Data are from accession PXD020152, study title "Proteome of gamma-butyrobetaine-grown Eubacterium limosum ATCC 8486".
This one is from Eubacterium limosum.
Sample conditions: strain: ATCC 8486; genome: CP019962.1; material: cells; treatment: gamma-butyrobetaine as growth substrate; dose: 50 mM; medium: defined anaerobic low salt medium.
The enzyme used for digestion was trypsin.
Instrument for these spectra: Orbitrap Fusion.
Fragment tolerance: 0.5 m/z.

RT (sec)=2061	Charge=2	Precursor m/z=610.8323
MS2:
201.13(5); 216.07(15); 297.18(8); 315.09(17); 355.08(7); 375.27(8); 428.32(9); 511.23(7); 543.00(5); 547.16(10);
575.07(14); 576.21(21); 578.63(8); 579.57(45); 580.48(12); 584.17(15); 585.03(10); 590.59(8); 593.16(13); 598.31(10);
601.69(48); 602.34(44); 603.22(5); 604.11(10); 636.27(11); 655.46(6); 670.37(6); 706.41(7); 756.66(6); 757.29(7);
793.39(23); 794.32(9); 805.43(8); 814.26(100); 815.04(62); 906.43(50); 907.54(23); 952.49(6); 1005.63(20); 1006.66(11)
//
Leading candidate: NTVISSLMDLK (0.99)
Formula: C52H93N13O18S
Stretches of unproven order: N1-T2, S6-M8, D9-K11
Ions assigned:
906.43 → y8
601.69 → precursor-18^2
907.54 → y8 M+1
793.39 → y7
1005.63 → y9
315.09 → b3
584.17 → b6-18
216.07 → b2
1006.66 → y9 M+1
794.32 → y7 M+1
428.32 → b4
375.27 → y3
297.18 → b3-18
706.41 → y6